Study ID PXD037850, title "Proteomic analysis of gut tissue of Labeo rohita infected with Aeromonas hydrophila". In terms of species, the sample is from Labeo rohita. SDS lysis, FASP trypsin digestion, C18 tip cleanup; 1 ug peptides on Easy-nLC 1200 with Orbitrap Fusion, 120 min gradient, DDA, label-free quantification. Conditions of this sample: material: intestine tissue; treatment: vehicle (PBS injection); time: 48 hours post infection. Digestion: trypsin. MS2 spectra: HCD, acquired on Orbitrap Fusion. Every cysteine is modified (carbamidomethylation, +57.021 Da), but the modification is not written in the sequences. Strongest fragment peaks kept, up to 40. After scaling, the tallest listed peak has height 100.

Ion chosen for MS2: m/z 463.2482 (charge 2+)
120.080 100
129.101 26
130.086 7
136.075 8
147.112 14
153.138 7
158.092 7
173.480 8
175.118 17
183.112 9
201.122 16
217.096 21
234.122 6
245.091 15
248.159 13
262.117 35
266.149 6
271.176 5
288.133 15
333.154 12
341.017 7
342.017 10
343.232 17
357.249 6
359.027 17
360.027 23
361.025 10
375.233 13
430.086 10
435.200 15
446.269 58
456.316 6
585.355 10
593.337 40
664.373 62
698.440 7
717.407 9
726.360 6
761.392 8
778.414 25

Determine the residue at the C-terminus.
R (arginine).

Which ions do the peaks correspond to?
120.080,immonium F
664.373,y6
446.269,y4
593.337,y5
262.117,b2
778.414,y7
175.118,y1
201.122,SL internal
245.091,b2-NH3
375.233,y3
333.154,b3
183.112,SL-H2O internal
761.392,y7-NH3
158.092,y1-NH3
234.122,a2
271.176,y2-NH3

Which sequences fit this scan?
  FNAFASLR - 99%

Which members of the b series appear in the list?
b2 and b3.

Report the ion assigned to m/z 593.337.
At m/z 593.337: y5, corresponding to the last 5 residues (FASLR), charge 1+.

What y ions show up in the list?
y1, y3, y4, y5, y6 and y7.

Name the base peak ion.
m/z 120.080 is immonium F: the immonium ion of phenylalanine.